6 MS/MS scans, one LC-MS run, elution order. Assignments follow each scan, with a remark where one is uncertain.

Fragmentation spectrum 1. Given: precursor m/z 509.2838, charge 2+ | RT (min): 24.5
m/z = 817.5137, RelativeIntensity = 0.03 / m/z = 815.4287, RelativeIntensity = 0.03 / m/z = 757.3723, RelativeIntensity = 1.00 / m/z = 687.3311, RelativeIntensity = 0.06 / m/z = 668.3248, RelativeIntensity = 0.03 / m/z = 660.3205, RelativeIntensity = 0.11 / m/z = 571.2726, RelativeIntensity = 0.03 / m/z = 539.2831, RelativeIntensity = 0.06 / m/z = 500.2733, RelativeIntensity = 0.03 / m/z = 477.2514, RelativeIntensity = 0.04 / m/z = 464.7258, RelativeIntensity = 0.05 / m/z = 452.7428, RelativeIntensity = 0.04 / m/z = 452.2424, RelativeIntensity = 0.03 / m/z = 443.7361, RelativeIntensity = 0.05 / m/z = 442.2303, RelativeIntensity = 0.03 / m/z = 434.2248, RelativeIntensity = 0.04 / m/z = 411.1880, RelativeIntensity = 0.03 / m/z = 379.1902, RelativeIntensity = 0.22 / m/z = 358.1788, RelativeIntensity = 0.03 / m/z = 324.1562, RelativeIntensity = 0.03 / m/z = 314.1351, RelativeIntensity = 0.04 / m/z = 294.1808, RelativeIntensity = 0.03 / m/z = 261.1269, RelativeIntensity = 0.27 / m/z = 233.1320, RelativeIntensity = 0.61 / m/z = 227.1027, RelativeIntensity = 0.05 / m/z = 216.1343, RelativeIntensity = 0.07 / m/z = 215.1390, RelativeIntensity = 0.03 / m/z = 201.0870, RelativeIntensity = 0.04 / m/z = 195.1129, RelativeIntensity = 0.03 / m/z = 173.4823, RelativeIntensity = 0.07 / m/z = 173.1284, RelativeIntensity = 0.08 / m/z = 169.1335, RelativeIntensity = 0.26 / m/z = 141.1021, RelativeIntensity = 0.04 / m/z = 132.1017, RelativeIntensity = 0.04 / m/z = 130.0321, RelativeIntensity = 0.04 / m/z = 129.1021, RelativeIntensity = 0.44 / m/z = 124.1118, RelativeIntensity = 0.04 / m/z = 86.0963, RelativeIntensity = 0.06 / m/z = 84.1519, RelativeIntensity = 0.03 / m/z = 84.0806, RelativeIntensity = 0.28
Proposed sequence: KSENDLKAL (65%)
Observed mass: 1016.553 Da
Fragment ions: 84.0806 (immonium K-NH3) | 86.0963 (immonium L/I) | 132.1017 (y1) | 216.1343 (b2) | 443.7361 (b8^2) | 500.2733 (parent-H2O^2) | 687.3311 (b6) | 815.4287 (b7)

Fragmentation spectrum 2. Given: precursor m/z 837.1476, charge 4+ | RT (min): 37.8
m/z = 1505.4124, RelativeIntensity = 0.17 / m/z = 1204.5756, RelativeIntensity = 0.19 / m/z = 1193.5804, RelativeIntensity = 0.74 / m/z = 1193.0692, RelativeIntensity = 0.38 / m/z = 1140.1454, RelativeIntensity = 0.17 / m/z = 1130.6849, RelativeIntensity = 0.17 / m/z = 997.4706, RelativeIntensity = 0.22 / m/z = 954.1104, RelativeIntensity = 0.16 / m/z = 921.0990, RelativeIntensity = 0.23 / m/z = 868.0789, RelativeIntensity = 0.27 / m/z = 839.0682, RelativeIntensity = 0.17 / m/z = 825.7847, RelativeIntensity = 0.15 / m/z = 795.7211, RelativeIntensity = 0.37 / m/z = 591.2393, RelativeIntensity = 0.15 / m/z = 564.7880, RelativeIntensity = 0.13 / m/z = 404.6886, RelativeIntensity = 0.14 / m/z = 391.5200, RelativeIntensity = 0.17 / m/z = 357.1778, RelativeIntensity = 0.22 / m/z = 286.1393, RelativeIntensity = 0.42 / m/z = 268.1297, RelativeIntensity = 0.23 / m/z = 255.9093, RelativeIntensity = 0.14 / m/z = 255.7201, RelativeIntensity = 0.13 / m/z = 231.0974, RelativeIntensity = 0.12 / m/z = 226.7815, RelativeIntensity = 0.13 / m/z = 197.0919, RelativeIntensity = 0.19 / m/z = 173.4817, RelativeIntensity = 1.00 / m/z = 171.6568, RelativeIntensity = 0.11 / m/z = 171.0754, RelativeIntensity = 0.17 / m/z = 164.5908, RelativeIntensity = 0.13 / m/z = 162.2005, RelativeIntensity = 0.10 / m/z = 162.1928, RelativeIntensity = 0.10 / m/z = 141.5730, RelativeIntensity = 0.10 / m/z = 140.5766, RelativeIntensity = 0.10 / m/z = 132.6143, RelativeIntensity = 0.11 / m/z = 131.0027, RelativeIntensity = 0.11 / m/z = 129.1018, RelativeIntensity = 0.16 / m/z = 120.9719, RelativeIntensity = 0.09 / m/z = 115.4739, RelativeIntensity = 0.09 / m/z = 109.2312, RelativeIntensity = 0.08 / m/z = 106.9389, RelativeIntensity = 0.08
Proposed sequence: unknown
Observed mass: 3344.561 Da

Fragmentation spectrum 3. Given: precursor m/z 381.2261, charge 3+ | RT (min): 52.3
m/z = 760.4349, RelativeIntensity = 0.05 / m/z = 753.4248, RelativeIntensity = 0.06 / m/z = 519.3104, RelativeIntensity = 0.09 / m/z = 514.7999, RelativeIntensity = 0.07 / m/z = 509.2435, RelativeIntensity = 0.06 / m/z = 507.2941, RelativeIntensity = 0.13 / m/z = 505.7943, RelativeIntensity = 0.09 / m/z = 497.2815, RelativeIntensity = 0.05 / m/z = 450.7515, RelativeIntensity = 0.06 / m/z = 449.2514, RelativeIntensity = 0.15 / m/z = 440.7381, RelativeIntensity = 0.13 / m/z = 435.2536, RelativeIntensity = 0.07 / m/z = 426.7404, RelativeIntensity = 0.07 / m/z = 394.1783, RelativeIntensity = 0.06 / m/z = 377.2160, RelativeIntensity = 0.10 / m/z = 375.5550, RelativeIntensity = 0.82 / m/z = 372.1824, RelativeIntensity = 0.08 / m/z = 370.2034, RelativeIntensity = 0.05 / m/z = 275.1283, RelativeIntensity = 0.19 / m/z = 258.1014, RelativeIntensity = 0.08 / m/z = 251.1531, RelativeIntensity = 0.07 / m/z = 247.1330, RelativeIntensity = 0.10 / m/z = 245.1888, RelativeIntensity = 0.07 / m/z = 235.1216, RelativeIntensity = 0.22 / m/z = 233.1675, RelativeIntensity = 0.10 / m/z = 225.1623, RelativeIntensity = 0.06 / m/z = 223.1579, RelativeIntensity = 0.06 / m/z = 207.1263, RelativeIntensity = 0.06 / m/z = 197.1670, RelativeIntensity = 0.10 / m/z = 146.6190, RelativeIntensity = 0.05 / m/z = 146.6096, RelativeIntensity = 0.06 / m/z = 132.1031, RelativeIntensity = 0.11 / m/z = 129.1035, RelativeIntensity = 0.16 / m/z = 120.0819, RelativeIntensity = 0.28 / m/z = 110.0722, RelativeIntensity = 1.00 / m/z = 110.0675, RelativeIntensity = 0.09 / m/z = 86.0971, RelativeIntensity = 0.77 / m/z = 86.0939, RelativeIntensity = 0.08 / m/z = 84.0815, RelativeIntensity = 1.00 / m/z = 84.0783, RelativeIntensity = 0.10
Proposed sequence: unassigned
Observed mass: 1140.656 Da

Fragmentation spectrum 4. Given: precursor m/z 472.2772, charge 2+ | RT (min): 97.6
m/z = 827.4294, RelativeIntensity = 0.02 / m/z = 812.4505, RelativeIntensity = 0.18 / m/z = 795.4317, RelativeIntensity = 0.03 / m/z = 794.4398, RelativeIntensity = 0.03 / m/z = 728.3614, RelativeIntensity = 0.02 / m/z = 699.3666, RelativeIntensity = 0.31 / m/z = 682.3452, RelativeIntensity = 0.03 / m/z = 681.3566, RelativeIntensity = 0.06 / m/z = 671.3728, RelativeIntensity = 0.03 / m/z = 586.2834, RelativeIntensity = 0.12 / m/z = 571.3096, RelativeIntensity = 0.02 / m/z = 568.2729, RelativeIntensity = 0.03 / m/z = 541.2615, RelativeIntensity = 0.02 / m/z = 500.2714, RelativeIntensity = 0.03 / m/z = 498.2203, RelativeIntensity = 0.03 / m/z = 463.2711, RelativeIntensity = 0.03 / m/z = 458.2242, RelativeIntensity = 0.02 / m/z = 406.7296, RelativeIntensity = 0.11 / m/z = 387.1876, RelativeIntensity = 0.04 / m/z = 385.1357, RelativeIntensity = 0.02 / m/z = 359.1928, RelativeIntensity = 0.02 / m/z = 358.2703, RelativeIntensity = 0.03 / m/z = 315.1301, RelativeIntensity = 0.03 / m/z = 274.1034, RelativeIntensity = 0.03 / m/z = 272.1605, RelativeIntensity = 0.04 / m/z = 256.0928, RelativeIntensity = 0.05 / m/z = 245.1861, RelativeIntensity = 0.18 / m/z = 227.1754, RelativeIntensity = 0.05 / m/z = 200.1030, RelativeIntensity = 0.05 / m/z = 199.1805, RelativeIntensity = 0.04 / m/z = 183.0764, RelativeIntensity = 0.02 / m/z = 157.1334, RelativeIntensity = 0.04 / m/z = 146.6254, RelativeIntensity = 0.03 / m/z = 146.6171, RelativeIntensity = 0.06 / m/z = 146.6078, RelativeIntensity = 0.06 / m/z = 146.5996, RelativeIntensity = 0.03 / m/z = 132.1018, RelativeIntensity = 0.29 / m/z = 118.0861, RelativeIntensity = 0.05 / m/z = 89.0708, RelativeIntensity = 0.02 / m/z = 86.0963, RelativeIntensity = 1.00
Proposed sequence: unidentified
Observed mass: 942.540 Da

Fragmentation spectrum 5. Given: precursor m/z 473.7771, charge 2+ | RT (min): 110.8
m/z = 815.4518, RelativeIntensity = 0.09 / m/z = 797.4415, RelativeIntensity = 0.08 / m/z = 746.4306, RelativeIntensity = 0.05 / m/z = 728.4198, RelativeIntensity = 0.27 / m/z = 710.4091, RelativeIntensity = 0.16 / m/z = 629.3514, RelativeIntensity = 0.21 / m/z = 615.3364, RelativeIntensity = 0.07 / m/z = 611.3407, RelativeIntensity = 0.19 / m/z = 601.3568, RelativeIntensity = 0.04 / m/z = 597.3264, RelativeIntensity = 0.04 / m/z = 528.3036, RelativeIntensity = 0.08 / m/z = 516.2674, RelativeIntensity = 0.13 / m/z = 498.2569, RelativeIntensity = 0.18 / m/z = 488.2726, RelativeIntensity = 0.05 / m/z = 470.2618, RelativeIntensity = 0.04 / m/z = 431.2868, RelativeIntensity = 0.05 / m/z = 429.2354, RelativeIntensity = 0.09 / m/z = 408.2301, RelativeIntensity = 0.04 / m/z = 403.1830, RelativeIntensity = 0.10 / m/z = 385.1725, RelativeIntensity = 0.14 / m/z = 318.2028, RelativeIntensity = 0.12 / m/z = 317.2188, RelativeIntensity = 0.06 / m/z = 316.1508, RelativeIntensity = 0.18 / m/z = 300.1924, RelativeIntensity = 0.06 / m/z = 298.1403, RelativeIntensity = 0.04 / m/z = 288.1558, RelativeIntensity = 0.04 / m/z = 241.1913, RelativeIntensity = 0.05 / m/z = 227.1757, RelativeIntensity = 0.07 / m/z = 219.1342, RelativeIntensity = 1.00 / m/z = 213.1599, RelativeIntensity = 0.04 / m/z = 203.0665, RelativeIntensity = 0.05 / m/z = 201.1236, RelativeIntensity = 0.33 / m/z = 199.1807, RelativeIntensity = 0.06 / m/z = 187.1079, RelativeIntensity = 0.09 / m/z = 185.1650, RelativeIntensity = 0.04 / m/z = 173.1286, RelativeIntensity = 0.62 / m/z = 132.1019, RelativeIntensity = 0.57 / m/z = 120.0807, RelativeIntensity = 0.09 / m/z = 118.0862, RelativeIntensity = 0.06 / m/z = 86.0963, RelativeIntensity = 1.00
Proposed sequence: SLSDLLVSL (98%)
Share of listed intensity explained: 92% | Bond coverage: 7 of 8 | Protein match: Opsin-3 (OPN3, Q9H1Y3) | Taxon: Homo sapiens | Observed mass: 945.540 Da
Fragment ions: 86.0963 (immonium L/I) | 132.1019 (y1) | 173.1286 (a2) | 185.1650 (internal LV-CO) | 187.1079 (internal VS) | 199.1807 (internal LL-CO) | 201.1236 (b2) | 203.0665 (internal SD) | 213.1599 (internal LV) | 219.1342 (y2) | 227.1757 (internal LL) | 288.1558 (b3) | 298.1403 (internal LSD-H2O) | 300.1924 (y3-H2O) | 316.1508 (internal LSD) | 318.2028 (y3) | 385.1725 (b4-H2O) | 403.1830 (b4) | 429.2354 (internal LSDL) | 431.2868 (y4) | 488.2726 (a5) | 498.2569 (b5-H2O) | 516.2674 (b5) | 601.3568 (a6) | 611.3407 (b6-H2O) | 629.3514 (b6) | 710.4091 (b7-H2O) | 728.4198 (b7) | 746.4306 (y7) | 797.4415 (b8-H2O) | 815.4518 (b8)

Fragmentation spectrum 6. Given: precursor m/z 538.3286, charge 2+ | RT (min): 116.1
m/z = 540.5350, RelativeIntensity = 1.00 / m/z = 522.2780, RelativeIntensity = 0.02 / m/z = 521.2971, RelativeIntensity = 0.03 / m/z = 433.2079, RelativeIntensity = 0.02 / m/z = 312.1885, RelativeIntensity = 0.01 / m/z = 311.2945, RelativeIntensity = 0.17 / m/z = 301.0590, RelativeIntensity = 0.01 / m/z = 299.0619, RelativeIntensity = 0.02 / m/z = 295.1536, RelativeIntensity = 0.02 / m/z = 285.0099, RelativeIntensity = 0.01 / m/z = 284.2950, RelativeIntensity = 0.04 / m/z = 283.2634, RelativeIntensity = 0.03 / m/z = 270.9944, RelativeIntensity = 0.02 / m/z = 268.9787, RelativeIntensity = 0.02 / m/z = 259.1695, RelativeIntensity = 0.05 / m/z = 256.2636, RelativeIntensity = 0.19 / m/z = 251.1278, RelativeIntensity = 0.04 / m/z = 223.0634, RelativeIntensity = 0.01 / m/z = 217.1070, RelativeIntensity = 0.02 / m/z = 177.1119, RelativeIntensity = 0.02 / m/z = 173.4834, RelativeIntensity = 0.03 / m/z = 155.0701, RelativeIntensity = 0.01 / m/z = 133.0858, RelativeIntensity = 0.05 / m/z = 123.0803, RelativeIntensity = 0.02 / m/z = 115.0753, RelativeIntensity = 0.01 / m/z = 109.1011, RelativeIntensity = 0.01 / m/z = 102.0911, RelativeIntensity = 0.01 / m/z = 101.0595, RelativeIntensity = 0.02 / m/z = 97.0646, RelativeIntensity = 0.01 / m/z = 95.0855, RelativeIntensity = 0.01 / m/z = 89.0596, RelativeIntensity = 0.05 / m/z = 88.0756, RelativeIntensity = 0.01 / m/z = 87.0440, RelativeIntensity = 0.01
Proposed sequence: not identified
Observed mass: 1074.643 Da

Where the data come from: Material from Homo sapiens was analysed. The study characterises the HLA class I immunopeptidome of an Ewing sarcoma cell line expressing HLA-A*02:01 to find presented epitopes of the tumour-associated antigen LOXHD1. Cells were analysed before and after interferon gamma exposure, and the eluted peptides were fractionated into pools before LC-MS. Recorded for this sample: run type: fraction series; strain: SK-N-MC expressing HLA-A*02:01; material: cells; health: Ewing sarcoma; treatment: interferon gamma; dose: 100 IU/mL; time: 24 h; extract: HLA class I peptides (bb7.2 immunoprecipitation); fraction: 1. The samples were not digested with a protease. Measured on Orbitrap Fusion (HCD).